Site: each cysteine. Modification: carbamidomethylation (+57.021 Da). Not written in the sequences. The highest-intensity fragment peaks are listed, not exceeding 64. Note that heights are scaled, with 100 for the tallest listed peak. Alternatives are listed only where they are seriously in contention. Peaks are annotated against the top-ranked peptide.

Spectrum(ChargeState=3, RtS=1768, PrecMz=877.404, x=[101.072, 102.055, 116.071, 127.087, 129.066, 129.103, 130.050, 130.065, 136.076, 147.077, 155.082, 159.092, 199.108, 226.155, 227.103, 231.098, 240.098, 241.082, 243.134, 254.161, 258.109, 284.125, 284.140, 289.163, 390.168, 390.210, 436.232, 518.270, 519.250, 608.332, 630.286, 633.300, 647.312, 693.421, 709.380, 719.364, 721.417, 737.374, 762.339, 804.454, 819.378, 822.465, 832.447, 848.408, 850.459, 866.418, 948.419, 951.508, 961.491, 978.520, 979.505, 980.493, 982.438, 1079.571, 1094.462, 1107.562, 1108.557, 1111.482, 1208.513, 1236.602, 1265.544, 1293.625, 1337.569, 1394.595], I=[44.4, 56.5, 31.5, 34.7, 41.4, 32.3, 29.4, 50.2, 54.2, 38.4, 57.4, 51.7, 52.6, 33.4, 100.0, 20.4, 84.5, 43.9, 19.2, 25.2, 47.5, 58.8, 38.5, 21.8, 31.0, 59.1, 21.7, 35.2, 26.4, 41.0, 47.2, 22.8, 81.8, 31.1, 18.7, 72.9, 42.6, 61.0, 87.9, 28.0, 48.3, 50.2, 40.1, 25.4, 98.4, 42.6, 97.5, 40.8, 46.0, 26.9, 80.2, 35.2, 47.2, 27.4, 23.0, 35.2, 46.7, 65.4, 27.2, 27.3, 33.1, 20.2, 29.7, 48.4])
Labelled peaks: 101.072 [Q immonium]; 102.055 [a1+]; 136.076 [Y immonium]; 159.092 [W immonium]; 199.108 [a2+]; 227.103 [b2+]; 243.134 [y2-H2O+]; 284.125 [int. EGP]; 390.168 [int. PEY]; 436.232 [b4-H2O+]; 608.332 [int. PRAPW]; 647.312 [b11++]; 709.380 [a6+]; 719.364 [b6-H2O+]; 721.417 [int. PRAPWI]; 737.374 [b6+]; 762.339 [y12++]; 822.465 [a7+]; 832.447 [b7-H2O+]; 850.459 [b7+]; 951.508 [a8+]; 961.491 [b8-H2O+]; 979.505 [b8+]; 1079.571 [a9+]; 1107.562 [b9+]; 1108.557 [b9+ iso1]; 1236.602 [b10+]; 1293.625 [b11+]
Top hit: EPRAPWIEQEGPEYWDRETQ[+0.9840]I 0.65 / EPRAPWIEQEGPEYWDRETQI with an M+1 precursor 0.25
Observed mass: 2629.190 Da

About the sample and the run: The sample comes from Homo sapiens. The study asks why the celiac disease associated HLA-DQ variants DQ2.5, DQ2.2 and DQ7.5 carry different disease risks by comparing the self-peptides they present. HLA-DQ molecules were affinity purified from nine EBV-transformed B-lymphoblastoid cell lines, three per DQ type, and the bound peptides were eluted. Each cell line had two biological experiments, each run in triplicate by LC-MS/MS, for label-free relative quantification and binding motif analysis. Sample details: strain: EBV-transformed B-lymphoblastoid cell line; material: cells; medium: RPMI with 10% fetal calf serum; extract: HLA-DQ bound peptides, anti-DQ affinity purification and acid elution; method: nano-LC C18, Q Exactive data-dependent acquisition, positive mode. Fragmentation: HCD.